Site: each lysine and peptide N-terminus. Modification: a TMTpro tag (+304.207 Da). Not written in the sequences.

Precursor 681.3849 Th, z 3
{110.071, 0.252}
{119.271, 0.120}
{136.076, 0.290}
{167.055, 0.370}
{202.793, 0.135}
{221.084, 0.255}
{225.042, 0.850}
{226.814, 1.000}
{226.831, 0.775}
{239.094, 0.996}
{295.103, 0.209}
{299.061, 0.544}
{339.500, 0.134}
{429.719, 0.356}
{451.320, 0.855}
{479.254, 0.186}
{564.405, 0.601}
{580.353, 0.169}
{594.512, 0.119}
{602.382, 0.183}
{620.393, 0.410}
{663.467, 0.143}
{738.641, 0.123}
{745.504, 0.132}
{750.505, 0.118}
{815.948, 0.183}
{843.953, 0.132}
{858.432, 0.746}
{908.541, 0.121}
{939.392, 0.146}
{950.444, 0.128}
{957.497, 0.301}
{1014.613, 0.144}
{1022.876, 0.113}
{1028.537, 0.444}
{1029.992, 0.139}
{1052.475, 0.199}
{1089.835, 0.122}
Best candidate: GFSFDVAYTSVLK
ID confidence: very high, 99%
Error: -2.6 ppm | Bond coverage: 7 of 12 | Protein match: 2,3-bisphosphoglycerate-dependent phosphoglycerate mutase (gpmA, Q6MJP3) | Location: 47-59
Fragment annotation:
136.076 → Y immonium
451.320 → y1
564.405 → y2
663.467 → y3
750.505 → y4
858.432 → b5
957.497 → b6
1014.613 → y6
1028.537 → b7

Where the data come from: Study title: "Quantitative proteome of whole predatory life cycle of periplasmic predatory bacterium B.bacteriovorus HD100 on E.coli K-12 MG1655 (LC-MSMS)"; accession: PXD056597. The sample derives from Bdellovibrio bacteriovorus HD100. Conditions of this sample: strain: HD100 and K-12 MG1655; material: cell pellet; genotype: wild type; medium: Ca/HEPES buffer. For digestion, trypsin was used. Measurements were performed with Orbitrap Fusion Lumos as the instrument.